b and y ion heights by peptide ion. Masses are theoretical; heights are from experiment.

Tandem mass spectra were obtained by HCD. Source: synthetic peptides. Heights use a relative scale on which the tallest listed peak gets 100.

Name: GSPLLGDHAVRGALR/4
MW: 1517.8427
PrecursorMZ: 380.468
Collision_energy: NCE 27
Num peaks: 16
145.061 12 b2
175.119 6 y1
288.203 1 y2
293.847 9 y8+++
336.219 5 y6++
351.197 9 y10+++
371.738 19 y7++
388.891 40 y11+++
416.262 3 y4
426.586 14 y12+++
440.267 42 y8++
458.937 18 y13+++
497.781 6 y9++
526.291 75 y10++
582.833 100 y11++
639.375 40 y12++

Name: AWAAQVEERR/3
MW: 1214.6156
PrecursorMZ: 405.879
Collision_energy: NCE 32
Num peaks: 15
166.114 2 y2++
175.119 18 y1
230.635 3 y3++
258.124 13 b2
329.161 2 b3
331.220 8 y2
344.690 3 y5++
408.720 7 y6++
444.238 24 y7++
460.263 4 y3
479.757 100 y8++
572.797 10 y9++
589.305 2 y4
688.374 3 y5
816.432 1 y6

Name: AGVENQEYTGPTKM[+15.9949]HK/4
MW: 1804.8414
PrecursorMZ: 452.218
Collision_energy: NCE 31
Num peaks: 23
129.066 17 b2
147.113 34 y1
228.134 42 b3
284.172 12 y2
357.177 37 b4
360.183 3 y9+++
379.205 32 y6++
407.716 72 y7++
431.207 11 y3
458.239 100 y8++
471.220 16 b5
539.771 92 y9++
559.302 7 y4
599.278 12 b6
604.292 37 y10++
668.322 6 y11++
688.328 4 b13++
725.343 6 y12++
728.321 6 b7
757.403 13 y6
789.865 6 y13++
814.424 25 y7
915.472 8 y8

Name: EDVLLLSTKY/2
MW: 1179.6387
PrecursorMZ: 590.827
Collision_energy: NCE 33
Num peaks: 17
182.081 17 y1
245.077 100 b2
310.176 56 y2
344.145 72 b3
362.716 1 y6++
411.224 66 y3
419.258 1 y7++
457.229 27 b4
498.256 83 y4
570.313 14 b5
611.340 97 y5
683.397 3 b6
724.424 86 y6
770.429 1 b7
837.508 50 y7
936.576 15 y8
1051.603 5 y9

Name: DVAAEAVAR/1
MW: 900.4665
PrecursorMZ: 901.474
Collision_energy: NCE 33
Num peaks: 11
175.119 65 y1
215.103 6 b2
246.156 12 y2
286.140 18 b3
357.177 22 b4
416.262 50 y4
486.219 31 b5
557.257 48 b6
656.325 16 b7
687.378 7 y7
786.447 100 y8

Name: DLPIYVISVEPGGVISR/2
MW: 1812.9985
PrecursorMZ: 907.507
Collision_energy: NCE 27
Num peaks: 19
175.119 5 y1
229.118 6 b2
262.151 4 y2
326.171 25 b3
375.235 4 y3
439.255 22 b4
602.318 35 b5
685.399 90 y7
701.387 54 b6
793.451 29 y15++
814.442 100 y8
849.993 3 y16++
901.503 14 b8
913.510 41 y9
1000.542 99 y10
1113.626 87 y11
1129.614 3 b10
1212.695 34 y12
1375.758 19 y13

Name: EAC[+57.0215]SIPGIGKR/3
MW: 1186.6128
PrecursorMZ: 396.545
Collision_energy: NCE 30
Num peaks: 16
175.119 8 y1
180.621 1 y3++
201.087 2 b2
237.163 1 y4++
265.674 2 y5++
303.214 1 y2
314.200 100 y6++
360.235 15 y3
370.742 5 y7++
414.259 2 y8++
473.319 6 y4
494.274 3 y9++
530.341 22 y5
627.394 71 y6
740.478 3 y7
827.510 2 y8